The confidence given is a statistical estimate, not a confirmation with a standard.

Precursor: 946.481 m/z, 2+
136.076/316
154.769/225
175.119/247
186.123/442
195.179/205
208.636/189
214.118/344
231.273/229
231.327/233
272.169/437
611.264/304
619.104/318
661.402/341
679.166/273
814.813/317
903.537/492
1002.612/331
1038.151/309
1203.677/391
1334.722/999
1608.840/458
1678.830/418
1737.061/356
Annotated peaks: immonium Y (136.076), y1+ (175.119), a2+ (186.123), b2+ (214.118), y2+ (272.169), y5+ (661.402), y7+ (903.537), y8+ (1002.612), y10+ (1203.677), y11+ (1334.722), y15+ (1678.830)
Proposed sequence: NVASGEMNSVLEILYPR 99%
Modifications: none
Monoisotopic mass: 1890.9509 Da
Share of listed intensity explained: 58%
Cleavages seen: 8 of 16
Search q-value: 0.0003

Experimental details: Sample from Homo sapiens. Pathological Tau was isolated from post-mortem brain tissue of people with different tauopathies to find disease-specific molecular features. This subset compares progressive supranuclear palsy, corticobasal degeneration and Pick's disease in one brain region (Brodmann area 39). The sample: material: brain tissue, Brodmann area 39; extract: sarkosyl-insoluble fraction; clinical group: progressive supranuclear palsy. Digested with trypsin. The instrument was Q Exactive HF, and the fragmentation method was HCD.